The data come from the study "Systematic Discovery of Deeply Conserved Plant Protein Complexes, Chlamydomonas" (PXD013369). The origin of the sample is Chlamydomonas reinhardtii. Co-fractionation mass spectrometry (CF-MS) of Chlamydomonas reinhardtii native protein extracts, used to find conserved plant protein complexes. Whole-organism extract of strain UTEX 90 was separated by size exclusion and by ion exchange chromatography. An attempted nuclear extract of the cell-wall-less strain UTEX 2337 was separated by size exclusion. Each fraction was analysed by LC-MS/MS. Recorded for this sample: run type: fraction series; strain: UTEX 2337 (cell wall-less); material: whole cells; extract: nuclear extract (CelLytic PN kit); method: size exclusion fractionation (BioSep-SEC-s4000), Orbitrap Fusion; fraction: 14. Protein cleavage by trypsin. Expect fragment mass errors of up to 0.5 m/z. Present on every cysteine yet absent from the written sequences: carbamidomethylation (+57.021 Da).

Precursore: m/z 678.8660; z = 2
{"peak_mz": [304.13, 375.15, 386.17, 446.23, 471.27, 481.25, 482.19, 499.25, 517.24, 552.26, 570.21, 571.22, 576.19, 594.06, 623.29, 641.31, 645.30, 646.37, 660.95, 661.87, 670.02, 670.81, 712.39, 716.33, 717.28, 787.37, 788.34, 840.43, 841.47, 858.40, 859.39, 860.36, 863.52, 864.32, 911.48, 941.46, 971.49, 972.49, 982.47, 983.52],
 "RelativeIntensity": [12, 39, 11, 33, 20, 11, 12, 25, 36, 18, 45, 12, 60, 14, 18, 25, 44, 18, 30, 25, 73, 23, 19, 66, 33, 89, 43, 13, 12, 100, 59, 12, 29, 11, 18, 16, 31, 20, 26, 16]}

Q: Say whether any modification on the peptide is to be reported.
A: No, there is none to report.

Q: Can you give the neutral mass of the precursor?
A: 1355.717 Da, where the mass equals 2 times (m/z − 1.00728).

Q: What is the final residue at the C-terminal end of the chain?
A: Arginine (R).

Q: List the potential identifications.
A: LGSQLAAAQAAAER
P(correct): 99%

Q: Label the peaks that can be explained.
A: 858.40 is y9 | 787.37 is y8 | 670.02 is p-H2O²⁺ | 716.33 is y7 | 859.39 is y9 13C | 570.21 is b6 | 645.30 is y6 | 788.34 is y8 13C | 375.15 is y3 | 517.24 is y5 | 446.23 is y4 | 717.28 is y7 13C | 971.49 is y10 | 982.47 is b11 | 641.31 is b7 | 499.25 is b5 | 972.49 is y10 13C | 471.27 is a5 | 712.39 is b8 | 646.37 is y6 13C | 911.48 is b10 | 623.29 is b7-H2O | 552.26 is b6-H2O | 983.52 is b11 13C | 594.06 is y12²⁺ | 840.43 is b9 | 482.19 is b5-NH3 | 304.13 is y2 | 571.22 is b6 13C | 386.17 is b4 | 481.25 is b5-H2O

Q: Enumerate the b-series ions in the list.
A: b4, b5, b6, b7, b8, b9, b10 and b11.

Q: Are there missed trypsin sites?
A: None.